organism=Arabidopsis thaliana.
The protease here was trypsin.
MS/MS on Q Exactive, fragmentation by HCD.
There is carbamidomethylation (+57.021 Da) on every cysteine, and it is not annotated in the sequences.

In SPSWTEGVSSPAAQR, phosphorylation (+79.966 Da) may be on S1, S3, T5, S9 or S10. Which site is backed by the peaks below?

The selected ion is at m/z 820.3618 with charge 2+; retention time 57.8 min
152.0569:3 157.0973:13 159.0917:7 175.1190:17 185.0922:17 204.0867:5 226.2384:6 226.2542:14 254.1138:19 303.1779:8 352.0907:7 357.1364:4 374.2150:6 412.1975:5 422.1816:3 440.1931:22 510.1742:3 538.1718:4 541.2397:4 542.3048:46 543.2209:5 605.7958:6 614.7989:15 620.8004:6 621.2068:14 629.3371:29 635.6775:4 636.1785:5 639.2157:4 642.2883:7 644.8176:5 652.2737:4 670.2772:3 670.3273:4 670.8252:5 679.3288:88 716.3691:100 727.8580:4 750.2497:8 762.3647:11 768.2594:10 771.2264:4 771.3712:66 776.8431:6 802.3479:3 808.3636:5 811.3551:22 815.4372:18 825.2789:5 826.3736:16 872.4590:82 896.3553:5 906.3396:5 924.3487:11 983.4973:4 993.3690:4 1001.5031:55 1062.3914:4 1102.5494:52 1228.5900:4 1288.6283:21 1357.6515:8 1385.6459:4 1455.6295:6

For b2+ at 185.0922, y14++ at 776.8431 and y13+ at 1455.6295, S3 gives a match and placement on S1 gives none. The ions b3+ at 352.0907, y11+ at 1102.5494 and y12+ at 1288.6283 fit S3 and not T5. The assignment to S3 agrees with y7+ at 716.3691, y9+ at 872.4590 and y10+ at 1001.5031, while the assignment to S9 does not. Localized to S3: SPS[Phospho]WTEGVSSPAAQR.

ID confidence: very high, 99%
Assigned peaks: 716.3691 [y7+]; 679.3288 [y13-H3PO4++]; 872.4590 [y9+]; 771.3712 [precursor-H3PO4++]; 1001.5031 [y10+]; 1102.5494 [y11+]; 542.3048 [y5+]; 629.3371 [y6+]; 440.1931 [b4-H3PO4+]; 811.3551 [precursor-H2O++]; 1288.6283 [y12+]; 254.1138 [b3-H3PO4+]; 815.4372 [y8+]; 185.0922 [b2+]; 175.1190 [y1+]; 826.3736 [b8-H3PO4+]; 621.2068 [b5-H2O+]; 157.0973 [a2+]; 924.3487 [b8+]; 768.2594 [b6+]; 303.1779 [y2+]; 1357.6515 [y13-H3PO4+]; 750.2497 [b6-H2O+]; 159.0917 [Imm-W]; 352.0907 [b3+]; 374.2150 [y3+]; 776.8431 [y14++]; 1455.6295 [y13+]; 644.8176 [y12++]; 906.3396 [b8-H2O+]; 896.3553 [a8+]; 825.2789 [b7+]; 541.2397 [b5-H3PO4+]; 993.3690 [b9-H2O+]; 639.2157 [b5+]; 727.8580 [y14-H3PO4++]; 983.4973 [y10-H2O+]; 538.1718 [b4+]; 510.1742 [a4+]; 670.2772 [b6-H3PO4+]